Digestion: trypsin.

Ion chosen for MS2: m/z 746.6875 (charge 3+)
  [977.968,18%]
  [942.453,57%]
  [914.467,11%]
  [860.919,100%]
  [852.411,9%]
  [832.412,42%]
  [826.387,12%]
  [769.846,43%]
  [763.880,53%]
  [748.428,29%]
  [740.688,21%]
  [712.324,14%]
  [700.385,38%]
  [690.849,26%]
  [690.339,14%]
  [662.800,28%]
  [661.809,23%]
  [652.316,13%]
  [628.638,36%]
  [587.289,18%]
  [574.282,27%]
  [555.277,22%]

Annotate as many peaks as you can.
587.289  y4
700.385  y5 +L
914.467  y7 +VD
690.339  y11++
763.880  y12++ +F
832.412  y13++ +H
860.919  y14++ +G
942.453  y15++ +Y
977.968  y16++ +A
652.316  y16+++
662.800  b12++
712.324  b13++ +V
769.846  b14++ +D
826.387  b15++ +L
852.411  y14-NH3++
740.688  precursor-H2O+++

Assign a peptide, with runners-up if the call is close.
(-17.03)-QTAAYGHFGRHDVDLPWER (99%)